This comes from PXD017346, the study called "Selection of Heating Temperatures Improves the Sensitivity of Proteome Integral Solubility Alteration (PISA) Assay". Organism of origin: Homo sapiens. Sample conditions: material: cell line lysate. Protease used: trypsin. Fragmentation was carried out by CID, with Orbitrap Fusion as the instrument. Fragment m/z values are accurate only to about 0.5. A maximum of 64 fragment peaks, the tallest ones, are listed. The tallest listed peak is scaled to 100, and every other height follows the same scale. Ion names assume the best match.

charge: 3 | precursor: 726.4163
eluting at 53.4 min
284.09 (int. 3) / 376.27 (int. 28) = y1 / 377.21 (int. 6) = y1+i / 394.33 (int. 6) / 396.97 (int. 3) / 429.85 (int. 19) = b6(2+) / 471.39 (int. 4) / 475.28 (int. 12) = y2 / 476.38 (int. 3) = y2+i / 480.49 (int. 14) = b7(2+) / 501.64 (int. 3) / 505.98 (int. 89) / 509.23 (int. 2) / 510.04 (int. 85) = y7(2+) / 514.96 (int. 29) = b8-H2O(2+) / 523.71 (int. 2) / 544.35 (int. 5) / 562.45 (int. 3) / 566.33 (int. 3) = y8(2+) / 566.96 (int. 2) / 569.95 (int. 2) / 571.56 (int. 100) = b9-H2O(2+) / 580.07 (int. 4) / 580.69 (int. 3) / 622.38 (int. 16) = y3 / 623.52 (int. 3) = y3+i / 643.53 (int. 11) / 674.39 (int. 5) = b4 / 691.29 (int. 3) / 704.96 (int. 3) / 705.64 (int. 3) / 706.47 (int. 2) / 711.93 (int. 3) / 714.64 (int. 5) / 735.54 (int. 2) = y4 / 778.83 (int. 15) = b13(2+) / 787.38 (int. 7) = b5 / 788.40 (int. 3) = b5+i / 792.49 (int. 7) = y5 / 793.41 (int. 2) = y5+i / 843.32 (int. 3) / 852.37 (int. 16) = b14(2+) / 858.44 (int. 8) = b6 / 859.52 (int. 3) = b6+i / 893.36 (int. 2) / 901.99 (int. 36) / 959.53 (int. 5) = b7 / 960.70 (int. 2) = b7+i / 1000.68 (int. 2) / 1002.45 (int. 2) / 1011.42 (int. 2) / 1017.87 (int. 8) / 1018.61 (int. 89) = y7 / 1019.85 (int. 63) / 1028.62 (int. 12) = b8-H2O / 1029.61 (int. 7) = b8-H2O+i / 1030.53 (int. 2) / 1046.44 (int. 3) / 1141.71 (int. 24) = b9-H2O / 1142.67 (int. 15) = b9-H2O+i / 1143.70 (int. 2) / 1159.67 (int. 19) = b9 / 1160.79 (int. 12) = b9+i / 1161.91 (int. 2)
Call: (tmt)-EMALLATSLPEGIM(ox)VK(tmt) (confidence 0.99)
Molecular formula: C91[13C]8H171N19[15N]2O28S2 | Theoretical neutral mass: 2176.2253 Da | Precursor error: +0.8 ppm | Cleavages seen: 11 of 15 | From protein: (E3-independent) E2 ubiquitin-conjugating enzyme (UBE2O, Q9C0C9) | Location: 961-976 | Taxon: Homo sapiens | Stretches of unproven order: E1-L4, P10-E11